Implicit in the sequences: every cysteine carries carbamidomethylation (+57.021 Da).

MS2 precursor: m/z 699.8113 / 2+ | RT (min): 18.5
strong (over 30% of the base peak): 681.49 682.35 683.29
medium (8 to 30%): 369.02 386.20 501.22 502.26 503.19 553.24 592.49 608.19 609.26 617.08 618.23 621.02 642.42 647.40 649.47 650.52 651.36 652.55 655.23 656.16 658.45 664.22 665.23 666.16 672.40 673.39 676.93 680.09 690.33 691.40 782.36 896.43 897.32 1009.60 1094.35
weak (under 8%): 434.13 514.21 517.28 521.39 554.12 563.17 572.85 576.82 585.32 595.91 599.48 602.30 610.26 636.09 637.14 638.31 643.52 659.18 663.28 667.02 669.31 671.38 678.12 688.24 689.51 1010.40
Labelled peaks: y12^2+ at 621.02, y9 at 896.43, y8 at 782.36, y10 at 1009.60, y6 at 608.19, b11 at 1094.35, b6 at 617.08, y9 isotope at 897.32, y10 isotope at 1010.40, y5 at 521.39, y11^2+ at 585.32
Best candidate: SAACLNSSSTDTGK - almost certain
Modifications: only the fixed ones
Calculated monoisotopic mass: 1397.6093 Da
Precursor mass error: -0.9 ppm
Matched intensity: 16%
Residues the ladder does not order: S1-A2, T10-D11, T12-K14

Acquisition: Proteins were subjected to digestion with trypsin. For these spectra the fragmentation method was CID. Low-resolution MS/MS; allow 0.5 m/z on fragment masses.